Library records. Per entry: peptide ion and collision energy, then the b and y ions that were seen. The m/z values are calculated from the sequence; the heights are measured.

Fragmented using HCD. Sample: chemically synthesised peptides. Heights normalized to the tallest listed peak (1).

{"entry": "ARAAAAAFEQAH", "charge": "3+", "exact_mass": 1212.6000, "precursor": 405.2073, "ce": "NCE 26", "peaks": [[156.077, 0.40, "y1"], [221.132, 0.02, "b5(2+)"], [227.114, 0.23, "y2"], [228.146, 0.01, "b2"], [256.651, 0.06, "b6(2+)"], [292.169, 0.04, "b7(2+)"], [299.183, 0.01, "b3"], [316.145, 0.25, "y5(2+)"], [351.664, 0.02, "y6(2+)"], [355.172, 0.16, "y3"], [370.220, 0.08, "b4"], [441.257, 0.42, "b5"], [484.215, 0.47, "y4"], [512.294, 1.00, "b6"], [583.331, 0.82, "b7"], [631.283, 0.39, "y5"], [702.321, 0.09, "y6"], [730.399, 0.07, "b8"]]}

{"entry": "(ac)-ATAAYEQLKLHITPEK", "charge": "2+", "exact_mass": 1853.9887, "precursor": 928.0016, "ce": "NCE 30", "peaks": [[147.113, 0.09, "y1"], [215.103, 0.15, "b2"], [276.155, 0.07, "y2"], [286.140, 0.67, "b3"], [357.177, 0.84, "b4"], [373.208, 1.00, "y3"], [474.256, 0.46, "y4"], [520.240, 0.22, "b5"], [587.340, 0.08, "y5"], [603.864, 0.03, "y10(2+)"], [634.835, 0.06, "b11(2+)"], [649.283, 0.11, "b6"], [668.385, 0.04, "y11(2+)"], [691.377, 0.02, "b12(2+)"], [724.399, 0.19, "y6"], [741.901, 0.04, "b13(2+)"], [749.917, 0.12, "y12(2+)"], [777.341, 0.03, "b7"], [785.435, 0.09, "y13(2+)"], [790.428, 0.01, "b14(2+)"], [820.954, 0.07, "y14(2+)"], [837.483, 0.16, "y7"], [854.949, 0.04, "b15(2+)"], [871.478, 0.08, "y15(2+)"], [890.425, 0.08, "b8"], [965.578, 0.18, "y8"], [1078.662, 0.12, "y9"], [1131.604, 0.12, "b10"], [1206.720, 0.10, "y10"], [1268.663, 0.10, "b11"], [1335.763, 0.16, "y11"], [1381.747, 0.12, "b12"], [1482.795, 0.17, "b13"], [1498.826, 0.13, "y12"], [1569.864, 0.06, "y13"], [1640.901, 0.01, "y14"]]}

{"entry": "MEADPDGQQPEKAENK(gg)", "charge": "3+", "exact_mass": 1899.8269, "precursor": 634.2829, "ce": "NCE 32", "peaks": [[261.090, 0.92, "b2"], [261.156, 0.35, "y1"], [332.127, 0.18, "b3"], [375.199, 0.22, "y2"], [447.154, 0.33, "b4"], [465.238, 0.12, "y7(2+)"], [504.241, 0.04, "y3"], [544.207, 0.03, "b5"], [575.278, 0.10, "y4"], [593.297, 0.02, "y9(2+)"], [621.807, 0.05, "y10(2+)"], [659.234, 0.07, "b6"], [679.321, 0.01, "y11(2+)"], [703.373, 0.13, "y5"], [716.256, 0.07, "b7"], [727.847, 0.64, "y12(2+)"], [785.361, 0.07, "y13(2+)"], [820.879, 0.08, "y14(2+)"], [832.416, 0.04, "y6"], [844.314, 0.09, "b8"], [885.400, 0.04, "y15(2+)"], [929.469, 1.00, "y7"], [972.373, 0.03, "b9"], [1057.527, 0.05, "y8"], [1185.586, 0.01, "y9"], [1242.607, 0.05, "y10"], [1357.634, 0.02, "y11"], [1454.687, 0.02, "y12"]]}

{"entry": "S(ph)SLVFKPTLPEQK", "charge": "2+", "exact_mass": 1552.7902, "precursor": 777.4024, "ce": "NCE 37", "peaks": [[147.113, 0.10, "y1"], [255.038, 0.05, "b2"], [275.171, 0.20, "y2"], [368.122, 0.42, "b3"], [404.214, 0.05, "y3"], [406.729, 0.02, "y7(2+)"], [467.190, 0.05, "b4"], [470.777, 0.03, "y8(2+)"], [501.267, 1.00, "y4"], [593.845, 0.03, "y10(2+)"], [614.351, 0.12, "y5"], [650.387, 0.01, "y11(2+)"], [715.398, 0.04, "y6"], [812.451, 0.73, "y7"], [940.546, 0.19, "y8"], [1087.615, 0.23, "y9"], [1186.683, 0.11, "y10"]]}

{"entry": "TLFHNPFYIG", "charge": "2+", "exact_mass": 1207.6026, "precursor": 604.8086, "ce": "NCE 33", "peaks": [[189.123, 0.57, "y2"], [215.139, 0.10, "b2"], [307.158, 0.04, "b5(2+)"], [352.187, 0.04, "y3"], [429.219, 0.05, "b7(2+)"], [499.266, 0.24, "b4"], [510.751, 0.04, "b8(2+)"], [613.309, 1.00, "b5"], [710.351, 0.17, "y6"], [857.430, 0.83, "b7"], [1020.494, 0.63, "b8"]]}

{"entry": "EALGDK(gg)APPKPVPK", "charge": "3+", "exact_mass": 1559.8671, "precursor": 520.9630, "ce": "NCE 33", "peaks": [[147.113, 0.07, "y1"], [201.087, 0.23, "b2"], [220.647, 0.02, "y4(2+)"], [244.166, 0.57, "y2"], [333.221, 0.03, "y6(2+)"], [343.234, 0.02, "y3"], [381.747, 0.29, "y7(2+)"], [417.266, 0.03, "y8(2+)"], [440.287, 0.21, "y4"], [538.335, 0.13, "y9(2+)"], [568.382, 0.05, "y5"], [595.848, 0.23, "y10(2+)"], [624.359, 0.58, "y11(2+)"], [665.434, 0.27, "y6"], [680.901, 0.22, "y12(2+)"], [716.420, 0.03, "y13(2+)"], [762.487, 1.00, "y7"], [833.524, 0.19, "y8"]]}

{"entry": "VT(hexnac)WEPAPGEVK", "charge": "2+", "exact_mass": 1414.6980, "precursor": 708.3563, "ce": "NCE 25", "peaks": [[246.181, 0.03, "y2"], [349.198, 0.02, "y7(2+)"], [404.203, 0.02, "b2"], [506.759, 0.22, "y9(2+)"], [529.298, 0.19, "y5"], [600.335, 0.02, "y6"], [697.388, 1.00, "y7"], [826.430, 0.18, "y8"], [1012.510, 0.25, "y9"]]}